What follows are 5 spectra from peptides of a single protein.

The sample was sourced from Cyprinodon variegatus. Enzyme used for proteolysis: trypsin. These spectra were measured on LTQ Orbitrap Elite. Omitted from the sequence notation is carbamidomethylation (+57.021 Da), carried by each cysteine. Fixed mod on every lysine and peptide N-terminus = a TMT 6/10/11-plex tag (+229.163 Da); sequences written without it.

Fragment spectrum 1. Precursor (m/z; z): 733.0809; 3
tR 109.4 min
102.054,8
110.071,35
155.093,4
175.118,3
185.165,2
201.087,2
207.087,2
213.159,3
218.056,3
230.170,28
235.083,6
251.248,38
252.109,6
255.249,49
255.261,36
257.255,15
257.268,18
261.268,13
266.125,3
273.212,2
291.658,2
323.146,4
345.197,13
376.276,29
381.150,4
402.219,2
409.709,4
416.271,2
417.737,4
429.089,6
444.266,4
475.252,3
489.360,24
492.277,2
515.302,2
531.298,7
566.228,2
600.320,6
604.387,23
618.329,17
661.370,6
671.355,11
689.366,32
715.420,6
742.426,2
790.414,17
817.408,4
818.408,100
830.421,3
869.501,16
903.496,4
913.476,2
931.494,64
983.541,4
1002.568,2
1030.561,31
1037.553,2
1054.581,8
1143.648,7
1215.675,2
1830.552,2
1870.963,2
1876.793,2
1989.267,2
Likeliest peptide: DVSSAELVIANHQDIK
How sure: 0.99
Assigned peaks: imm. E (102.054), imm. H (110.071), int. LV-CO (185.165), int. AE (201.087), int. LV (213.159), cleaved tag (230.170), int. NH (252.109), int. HQ (266.125), int. ANH (323.146), b1+ (345.197), y1+ (376.276), int. HQD (381.150), a2+ (416.271), b2+ (444.266), y2+ (489.360), y6++ (492.277), b3+ (531.298), b4-H2O+ (600.320), y3+ (604.387), b4+ (618.329), a5+ (661.370), b5-H2O+ (671.355), b5+ (689.366), y4-NH3+ (715.420), a6+ (790.414), b6+ (818.408), y5+ (869.501), a7+ (903.496), b7-H2O+ (913.476), b7+ (931.494), y6+ (983.541), a8+ (1002.568), b8+ (1030.561), y7-NH3+ (1037.553), y7+ (1054.581), b9+ (1143.648)

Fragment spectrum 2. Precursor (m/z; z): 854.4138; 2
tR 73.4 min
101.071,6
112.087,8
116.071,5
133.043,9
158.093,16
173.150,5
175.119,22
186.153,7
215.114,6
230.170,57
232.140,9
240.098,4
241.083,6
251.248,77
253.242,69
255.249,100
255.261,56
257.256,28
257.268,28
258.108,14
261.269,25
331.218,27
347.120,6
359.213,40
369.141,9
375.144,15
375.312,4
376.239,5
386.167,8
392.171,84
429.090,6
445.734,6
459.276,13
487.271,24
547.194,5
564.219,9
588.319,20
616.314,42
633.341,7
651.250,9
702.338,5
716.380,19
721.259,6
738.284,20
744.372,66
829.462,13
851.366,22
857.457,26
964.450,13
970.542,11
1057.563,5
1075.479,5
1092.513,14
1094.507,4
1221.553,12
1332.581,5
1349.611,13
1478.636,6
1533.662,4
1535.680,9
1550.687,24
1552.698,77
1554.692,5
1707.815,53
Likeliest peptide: EQEQILSSGDCGR
How sure: 0.99
Assigned peaks: imm. Q (101.071), imm. R-NH3 (112.087), imm. C(cam) (133.043), y1-NH3+ (158.093), y1+ (175.119), y2-NH3+ (215.114), cleaved tag (230.170), y2+ (232.140), int. QE-H2O (240.098), int. QE (258.108), a1+ (331.218), int. SSGD (347.120), b1+ (359.213), y3-NH3+ (375.144), int. QEQ (386.167), y3+ (392.171), a2+ (459.276), b2+ (487.271), y5-NH3+ (547.194), y5+ (564.219), a3+ (588.319), b3+ (616.314), y6+ (651.250), a4+ (716.380), y7-NH3+ (721.259), y7+ (738.284), b4+ (744.372), a5+ (829.462), y8+ (851.366), b5+ (857.457), y9+ (964.450), b6+ (970.542), b7+ (1057.563), y10-NH3+ (1075.479), y10+ (1092.513), y11+ (1221.553), y12-NH3+ (1332.581), y12+ (1349.611), parent+ (1707.815)

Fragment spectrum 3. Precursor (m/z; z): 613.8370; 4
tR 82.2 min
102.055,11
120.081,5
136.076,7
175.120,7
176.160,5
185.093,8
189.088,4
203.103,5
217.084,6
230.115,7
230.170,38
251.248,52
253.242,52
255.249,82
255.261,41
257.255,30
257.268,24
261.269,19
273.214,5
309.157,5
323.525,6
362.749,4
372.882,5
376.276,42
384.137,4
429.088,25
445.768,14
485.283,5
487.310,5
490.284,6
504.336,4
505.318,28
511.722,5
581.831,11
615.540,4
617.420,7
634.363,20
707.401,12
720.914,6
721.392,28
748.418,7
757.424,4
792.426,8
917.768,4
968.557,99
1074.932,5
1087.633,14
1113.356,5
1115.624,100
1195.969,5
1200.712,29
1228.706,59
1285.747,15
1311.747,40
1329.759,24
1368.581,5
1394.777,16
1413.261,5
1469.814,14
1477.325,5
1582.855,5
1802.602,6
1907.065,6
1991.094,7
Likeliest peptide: KHEDFLTTTEASEEK
How sure: 0.99
Assigned peaks: imm. E (102.055), imm. F (120.081), int. TT-H2O (185.093), int. SE-CO (189.088), int. TT (203.103), int. SE (217.084), cleaved tag (230.170), b4+++ (323.525), b2++ (362.749), y1+ (376.276), y2-H2O+ (487.310), y2+ (505.318), y3+ (634.363), y4+ (721.392), b9-H2O++ (757.424), y5+ (792.426), b4+ (968.557), a5+ (1087.633), b5+ (1115.624), a6+ (1200.712), b6+ (1228.706), b7-H2O+ (1311.747), b7+ (1329.759)

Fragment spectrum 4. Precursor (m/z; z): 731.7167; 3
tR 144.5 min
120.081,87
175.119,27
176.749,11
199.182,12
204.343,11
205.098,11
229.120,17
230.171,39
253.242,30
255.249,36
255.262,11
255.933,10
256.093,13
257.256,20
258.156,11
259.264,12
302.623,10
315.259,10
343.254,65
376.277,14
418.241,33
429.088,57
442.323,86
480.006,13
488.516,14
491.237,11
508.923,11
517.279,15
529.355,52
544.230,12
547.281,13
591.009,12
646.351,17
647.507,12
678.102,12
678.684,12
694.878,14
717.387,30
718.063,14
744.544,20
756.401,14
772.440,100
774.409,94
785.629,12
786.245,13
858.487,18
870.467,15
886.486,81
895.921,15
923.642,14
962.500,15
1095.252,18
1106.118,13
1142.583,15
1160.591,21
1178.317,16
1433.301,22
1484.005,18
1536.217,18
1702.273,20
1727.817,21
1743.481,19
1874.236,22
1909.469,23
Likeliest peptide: LVSQDNFGTDLGAVEAATR
How sure: 0.99
Assigned peaks: imm. F (120.081), y1+ (175.119), int. FG (205.098), int. DL (229.120), cleaved tag (230.171), y2-H2O+ (258.156), a1+ (315.259), b1+ (343.254), y4+ (418.241), b2+ (442.323), b3+ (529.355), y5+ (547.281), y6+ (646.351), y7+ (717.387), y8-H2O+ (756.401), b5+ (772.440), y8+ (774.409), a6+ (858.487), y9-NH3+ (870.467), b6+ (886.486), y12-H2O+ (1142.583), y12+ (1160.591)

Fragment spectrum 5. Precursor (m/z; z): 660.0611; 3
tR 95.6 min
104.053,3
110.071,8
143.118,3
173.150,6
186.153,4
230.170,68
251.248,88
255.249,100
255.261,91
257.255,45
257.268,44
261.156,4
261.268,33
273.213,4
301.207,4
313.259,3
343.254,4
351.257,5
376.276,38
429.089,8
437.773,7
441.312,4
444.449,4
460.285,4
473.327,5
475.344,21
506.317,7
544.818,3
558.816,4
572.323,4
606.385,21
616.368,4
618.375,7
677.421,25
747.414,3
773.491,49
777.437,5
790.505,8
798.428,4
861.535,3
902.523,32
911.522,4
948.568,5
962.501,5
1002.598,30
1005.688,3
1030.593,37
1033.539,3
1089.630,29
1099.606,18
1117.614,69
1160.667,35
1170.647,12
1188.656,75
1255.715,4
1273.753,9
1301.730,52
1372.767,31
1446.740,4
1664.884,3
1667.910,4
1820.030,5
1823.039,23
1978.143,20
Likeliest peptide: AKDEQSALAMVK
How sure: 0.99
Assigned peaks: imm. M (104.053), cleaved tag (230.170), a1+ (273.213), b1+ (301.207), y1+ (376.276), y2+ (475.344), y3+ (606.385), y4+ (677.421), b3+ (773.491), y5+ (790.505), y6+ (861.535), b4+ (902.523), y7+ (948.568), a5+ (1002.598), b5+ (1030.593), a6+ (1089.630), b6-H2O+ (1099.606), b6+ (1117.614), a7+ (1160.667), b7-H2O+ (1170.647), b7+ (1188.656), a8+ (1273.753), b8+ (1301.730), b9+ (1372.767)

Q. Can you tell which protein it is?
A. Spectrin beta chain (A0A3Q2GIH4).